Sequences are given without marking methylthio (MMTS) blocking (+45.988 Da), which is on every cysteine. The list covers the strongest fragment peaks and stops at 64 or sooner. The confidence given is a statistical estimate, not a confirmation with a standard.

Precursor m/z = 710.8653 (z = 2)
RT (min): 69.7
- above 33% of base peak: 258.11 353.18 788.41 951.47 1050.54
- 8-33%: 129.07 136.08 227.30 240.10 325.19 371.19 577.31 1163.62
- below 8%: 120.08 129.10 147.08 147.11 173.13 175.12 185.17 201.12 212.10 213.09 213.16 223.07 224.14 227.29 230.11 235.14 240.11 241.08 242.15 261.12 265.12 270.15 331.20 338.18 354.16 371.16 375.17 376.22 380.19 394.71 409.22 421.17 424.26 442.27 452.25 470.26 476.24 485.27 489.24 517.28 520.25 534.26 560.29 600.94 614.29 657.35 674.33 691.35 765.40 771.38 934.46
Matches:
  EQLVYPNPAAYR (99%)
Mass error: +1.0 ppm; Bonds covered: 9 of 11
Assigned peaks: 136.08 (Y immonium) | 175.12 (y1) | 185.17 (LV-28 internal) | 212.10 (PN internal) | 213.16 (LV internal) | 230.11 (a2) | 240.10 (b2-18) | 241.08 (b2-17) | 242.15 (QL internal) | 258.11 (b2) | 261.12 (YP internal) | 338.18 (y2) | 353.18 (b3-18) | 354.16 (b3-17) | 371.19 (b3) | 375.17 (YPN internal) | 376.22 (LVY internal) | 380.19 (PNPA internal) | 394.71 (y7(2+)) | 409.22 (y3) | 442.27 (a4) | 452.25 (b4-18) | 470.26 (b4) | 476.24 (y8(2+)) | 560.29 (y5-17) | 577.31 (y5) | 614.29 (PNPAAY internal) | 674.33 (y6-17) | 691.35 (y6) | 771.38 (y7-17) | 788.41 (y7) | 951.47 (y8) | 1050.54 (y9) | 1163.62 (y10)

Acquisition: Sample origin: Arabidopsis thaliana. Sample details: strain: Col-0; material: seedlings, 7-day-old; extract: streptavidin pull-down of biotinylated proteins, on-bead trypsin digest. Protease for the digest: trypsin. Run on Orbitrap Exploris 480, fragmented with HCD.